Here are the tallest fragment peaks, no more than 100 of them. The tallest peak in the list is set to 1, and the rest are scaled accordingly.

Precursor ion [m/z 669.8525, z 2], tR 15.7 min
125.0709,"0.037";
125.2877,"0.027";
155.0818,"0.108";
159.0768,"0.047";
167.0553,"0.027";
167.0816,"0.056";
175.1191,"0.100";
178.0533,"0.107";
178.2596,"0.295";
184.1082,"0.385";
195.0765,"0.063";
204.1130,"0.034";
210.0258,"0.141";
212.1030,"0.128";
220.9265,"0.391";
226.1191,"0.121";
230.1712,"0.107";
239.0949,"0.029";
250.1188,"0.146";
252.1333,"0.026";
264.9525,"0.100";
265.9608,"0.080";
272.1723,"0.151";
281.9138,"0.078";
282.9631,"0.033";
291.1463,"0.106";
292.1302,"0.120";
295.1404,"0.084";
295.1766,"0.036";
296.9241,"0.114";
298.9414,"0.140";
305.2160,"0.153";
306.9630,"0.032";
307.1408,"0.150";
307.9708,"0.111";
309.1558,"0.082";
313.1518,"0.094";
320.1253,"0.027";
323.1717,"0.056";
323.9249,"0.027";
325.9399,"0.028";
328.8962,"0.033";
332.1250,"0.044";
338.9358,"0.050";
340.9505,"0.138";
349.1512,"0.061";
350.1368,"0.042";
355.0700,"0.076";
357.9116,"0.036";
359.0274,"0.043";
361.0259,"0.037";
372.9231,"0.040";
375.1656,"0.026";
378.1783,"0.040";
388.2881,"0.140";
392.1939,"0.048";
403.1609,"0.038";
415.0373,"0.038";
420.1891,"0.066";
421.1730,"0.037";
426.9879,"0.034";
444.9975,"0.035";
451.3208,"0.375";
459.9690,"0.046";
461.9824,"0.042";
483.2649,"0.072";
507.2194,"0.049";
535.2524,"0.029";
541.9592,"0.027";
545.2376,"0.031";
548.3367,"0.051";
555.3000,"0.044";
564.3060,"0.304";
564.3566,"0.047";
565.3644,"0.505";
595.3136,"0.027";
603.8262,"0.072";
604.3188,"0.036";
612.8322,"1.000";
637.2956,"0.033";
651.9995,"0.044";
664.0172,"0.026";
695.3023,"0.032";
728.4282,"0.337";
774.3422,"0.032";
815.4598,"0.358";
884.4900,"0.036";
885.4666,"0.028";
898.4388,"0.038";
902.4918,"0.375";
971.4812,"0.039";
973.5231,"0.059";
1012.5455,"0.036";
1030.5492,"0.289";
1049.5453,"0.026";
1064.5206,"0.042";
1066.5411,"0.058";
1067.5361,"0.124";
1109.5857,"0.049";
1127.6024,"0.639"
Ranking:
  NPPGASSYNK(tmtpro) | 0.99
Modifications: a TMTpro tag on K10 | Precursor error: +0.3 ppm | Cleavages seen: 9 of 9 | From protein: Heterogeneous nuclear ribonucleoprotein U-like protein 1 (Hnrnpul1, Q8VDM6) | Protein's organism: Mus musculus | Stretches of unproven order: none
Annotated peaks: {"int PG": 155.08, "int AS": 159.08, "a2": 184.11, "b2-NH3": 195.08, "b2": 212.10, "int PGA": 226.12, "int PPG": 252.13, "b3-H2O": 291.15, "b3-NH3": 292.13, "tag ion": 305.22, "b3": 309.16, "int PGAS": 313.15, "int PPGA": 323.17, "b4-NH3": 349.15, "b5-NH3": 420.19, "y1": 451.32, "b6-NH3": 507.22, "y2-NH3": 548.34, "y8-H2O++": 555.30, "y8++": 564.31, "y2": 565.36, "y9-H2O++": 603.83, "y9-NH3++": 604.32, "y9++": 612.83, "y3": 728.43, "b8": 774.34, "y4": 815.46, "y5-NH3": 885.47, "y5": 902.49, "y6": 973.52, "y7-H2O": 1012.55, "y7": 1030.55, "y8-H2O": 1109.59, "y8": 1127.60}

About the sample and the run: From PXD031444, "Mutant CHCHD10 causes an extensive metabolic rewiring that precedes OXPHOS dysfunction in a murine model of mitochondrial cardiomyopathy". Sample from Mus musculus. Experimental condition: material: heart. Digest: trypsin. Measured on Orbitrap Fusion Lumos (HCD).